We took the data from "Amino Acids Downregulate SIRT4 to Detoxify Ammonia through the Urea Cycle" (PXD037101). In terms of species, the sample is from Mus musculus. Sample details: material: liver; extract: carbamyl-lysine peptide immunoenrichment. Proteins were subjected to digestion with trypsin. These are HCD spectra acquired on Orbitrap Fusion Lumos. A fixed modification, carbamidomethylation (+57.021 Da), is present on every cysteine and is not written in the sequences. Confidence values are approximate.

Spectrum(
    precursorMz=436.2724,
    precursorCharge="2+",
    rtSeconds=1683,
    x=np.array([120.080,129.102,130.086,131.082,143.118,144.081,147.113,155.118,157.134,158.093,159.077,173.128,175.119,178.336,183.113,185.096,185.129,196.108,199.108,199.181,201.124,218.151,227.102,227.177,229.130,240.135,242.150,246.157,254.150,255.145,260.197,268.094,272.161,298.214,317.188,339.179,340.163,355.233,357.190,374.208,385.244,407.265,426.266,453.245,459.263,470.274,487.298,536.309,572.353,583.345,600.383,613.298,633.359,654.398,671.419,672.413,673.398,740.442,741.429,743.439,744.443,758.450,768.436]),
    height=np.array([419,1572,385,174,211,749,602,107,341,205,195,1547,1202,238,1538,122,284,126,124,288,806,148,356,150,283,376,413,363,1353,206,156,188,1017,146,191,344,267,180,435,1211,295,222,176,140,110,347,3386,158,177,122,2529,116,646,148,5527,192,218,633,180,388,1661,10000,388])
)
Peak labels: y7 = 758.450; y6 = 671.419; y4 = 487.298; y5 = 600.383; a2 = 173.128; b2-H2O = 183.113; b3-H2O = 254.150; y1 = 175.119; b3 = 272.161; b2 = 201.124; y7-H2O = 740.442; y3-NH3 = 357.190; internal LQ = 242.150; y2 = 246.157; y4-NH3 = 470.274; internal AL-CO = 157.134; b4 = 385.244; internal LL-CO = 199.181; internal AL = 185.129; y2-NH3 = 229.130; y1-NH3 = 158.093; internal SA = 159.077; internal LLQ = 355.233; y7-NH3 = 741.429; internal SA-CO = 131.082; internal LL = 227.177; y6-NH3 = 654.398; internal ALL = 298.214
Best candidate: ISALLQAR (confidence 0.99)
Modified residues: none
Elemental formula: C38H70N12O11
Precursor error: +1.8 ppm
Share of listed intensity explained: 73%
Bonds covered: 6 of 7
Organism: Mus musculus
Precursor neutral mass: 870.530 Da
Residues the ladder does not order: L5-Q6